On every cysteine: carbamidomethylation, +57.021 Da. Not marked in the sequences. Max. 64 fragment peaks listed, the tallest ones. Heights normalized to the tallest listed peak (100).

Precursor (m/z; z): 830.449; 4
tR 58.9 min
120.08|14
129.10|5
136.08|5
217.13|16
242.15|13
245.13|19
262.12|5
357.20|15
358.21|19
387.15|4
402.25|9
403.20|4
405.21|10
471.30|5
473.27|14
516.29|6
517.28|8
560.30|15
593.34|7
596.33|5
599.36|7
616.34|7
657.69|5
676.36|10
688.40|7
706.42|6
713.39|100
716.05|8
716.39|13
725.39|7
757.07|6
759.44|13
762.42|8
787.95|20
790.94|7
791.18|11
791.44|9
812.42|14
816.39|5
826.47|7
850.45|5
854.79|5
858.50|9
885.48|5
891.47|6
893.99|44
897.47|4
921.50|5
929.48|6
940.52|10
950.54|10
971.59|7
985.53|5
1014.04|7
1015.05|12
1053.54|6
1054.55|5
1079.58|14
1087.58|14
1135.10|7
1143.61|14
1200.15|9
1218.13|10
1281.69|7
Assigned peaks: 473.27 is y5; 560.30 is y6 +S; 688.40 is y7 +K; 759.44 is y8 +A; 858.50 is y9 +V; 971.59 is y10 +I; 706.42 is y14++; 787.95 is y15++ +Y; 893.99 is y17++ +PD; 596.33 is y17+++; 950.54 is y18++ +I; 1015.05 is y19++ +E; 1079.58 is y20++ +E; 1143.61 is y21++ +Q; 1200.15 is y22++ +I; 1281.69 is y23++ +Y; 854.79 is y23+++; 897.47 is y24+++ +Q; 790.94 is y28++++; 403.20 is b4; 516.29 is b5 +L; 129.10 is y1-H2O; 358.21 is y4-H2O; 885.48 is y17-NH3++; 1135.10 is y21-NH3++; 387.15 is int(QEE); 405.21 is int(LQY); 599.36 is int(PFLLQ); 762.42 is int(PFLLQY); 120.08 is imm. F; 136.08 is imm. Y; 791.18 is y28++++ 13C; 791.44 is y28++++ 13C2
Suggested sequence: ASPFLLQYIQEEIPDYRNAVIVAKSPASAK
Probability: 0.99
Formula: C152H240N38O45; Bond coverage: 19 of 29; Protein: Phosphoribosyl pyrophosphate synthase-associated protein 2 (PRPSAP2, O60256); Species: Homo sapiens; Measured neutral mass: 3317.767 Da; Residues whose order the peaks leave open: A1-S2, P3-F4, P14-D15, R17-V20, P26-K30
Probable second peptide in the scan: EIQGFFNIPVDNLR, 2+, precursor 831.43. Ions: 402.25 is y3; 517.28 is y4; 616.34 is y5; 713.39 is y6; 826.47 is y7; 940.52 is y8

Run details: organism=Homo sapiens. Protein digestion was performed with trypsin. Fragmentation type: HCD.